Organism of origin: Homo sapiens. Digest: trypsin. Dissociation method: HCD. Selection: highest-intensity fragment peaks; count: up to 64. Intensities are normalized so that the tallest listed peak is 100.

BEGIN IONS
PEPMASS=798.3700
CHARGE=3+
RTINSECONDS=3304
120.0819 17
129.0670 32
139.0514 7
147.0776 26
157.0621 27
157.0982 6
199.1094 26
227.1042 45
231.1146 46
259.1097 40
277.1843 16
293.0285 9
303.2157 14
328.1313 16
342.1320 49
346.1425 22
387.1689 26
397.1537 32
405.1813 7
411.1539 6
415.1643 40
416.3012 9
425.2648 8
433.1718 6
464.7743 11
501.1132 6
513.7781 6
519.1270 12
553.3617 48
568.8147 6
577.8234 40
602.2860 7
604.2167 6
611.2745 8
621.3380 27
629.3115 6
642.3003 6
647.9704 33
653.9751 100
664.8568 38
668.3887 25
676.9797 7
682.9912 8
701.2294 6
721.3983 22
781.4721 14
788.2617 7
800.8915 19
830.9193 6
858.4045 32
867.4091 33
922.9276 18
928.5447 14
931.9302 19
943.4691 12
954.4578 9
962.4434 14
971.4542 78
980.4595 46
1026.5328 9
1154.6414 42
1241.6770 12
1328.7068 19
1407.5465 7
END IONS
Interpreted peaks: [(303.2157, "y2 +RK"), (416.3012, "y3 +I"), (553.3617, "y4 +H"), (277.1843, "y4²⁺"), (668.3887, "y5 +D"), (781.4721, "y6 +L"), (928.5447, "y7 +F"), (464.7743, "y7²⁺"), (1154.6414, "y9 +PE"), (577.8234, "y9²⁺"), (1241.6770, "y10 +S"), (621.3380, "y10²⁺"), (1328.7068, "y11 +S"), (664.8568, "y11²⁺"), (721.3983, "y12²⁺ +L"), (568.8147, "y9-H2O²⁺"), (259.1097, "b2-H2O"), (346.1425, "b3-H2O"), (433.1718, "b4-H2O"), (342.1320, "internal-PED"), (602.2860, "internal-PEFLD"), (120.0819, "imm F")]
Peptide: Q[Deamidated]FSSPEDC[Carbamidomethyl]LSSPEFLDHIRK
Posterior probability: 0.45
Runners-up: QFSSPEDC[Carbamidomethyl]LSSPEFLDHIRK at M+1 (0.40)
The extra dalton could be deamidation or an isotope peak.
Precursor neutral mass: 2392.088 Da